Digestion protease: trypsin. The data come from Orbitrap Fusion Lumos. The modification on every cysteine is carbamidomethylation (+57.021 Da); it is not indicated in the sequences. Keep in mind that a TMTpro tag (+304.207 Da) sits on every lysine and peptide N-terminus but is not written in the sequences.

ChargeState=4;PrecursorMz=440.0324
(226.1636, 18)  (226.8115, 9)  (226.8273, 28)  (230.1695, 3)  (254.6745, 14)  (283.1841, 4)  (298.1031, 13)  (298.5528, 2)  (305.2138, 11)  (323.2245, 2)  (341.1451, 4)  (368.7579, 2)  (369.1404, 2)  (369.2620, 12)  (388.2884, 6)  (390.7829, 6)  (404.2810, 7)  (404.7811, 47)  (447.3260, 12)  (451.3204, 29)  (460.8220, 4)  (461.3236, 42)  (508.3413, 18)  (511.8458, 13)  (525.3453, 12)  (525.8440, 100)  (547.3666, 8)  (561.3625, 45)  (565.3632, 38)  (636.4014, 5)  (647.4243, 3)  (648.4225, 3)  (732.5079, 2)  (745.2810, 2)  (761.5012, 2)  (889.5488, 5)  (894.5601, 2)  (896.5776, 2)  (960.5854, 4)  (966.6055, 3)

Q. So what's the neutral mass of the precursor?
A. 1756.100 Da, from (m/z − 1.00728) × 4.

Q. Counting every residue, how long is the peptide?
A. Its length is 9 residues.

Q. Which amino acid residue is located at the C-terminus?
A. Lysine, symbol K.

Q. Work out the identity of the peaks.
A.
| m/z | ion |
|---|---|
| 451.32 | y1 |
| 226.16 | y1^2+ |
| 508.34 | y2 |
| 254.67 | y2^2+ |
| 565.36 | y3 |
| 283.18 | y3^2+ |
| 636.40 | y4 |
| 369.26 | b1^2+ |
| 404.78 | b2^2+ |
| 461.32 | b3^2+ |
| 525.84 | b4^2+ |
| 561.36 | b5^2+ |
| 305.21 | tag ion |

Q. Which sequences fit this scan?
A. KAIEAAGGK
Conf.: very strong, 99%

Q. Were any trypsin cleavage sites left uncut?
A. The enzyme failed to cut after K1, giving a count of 1.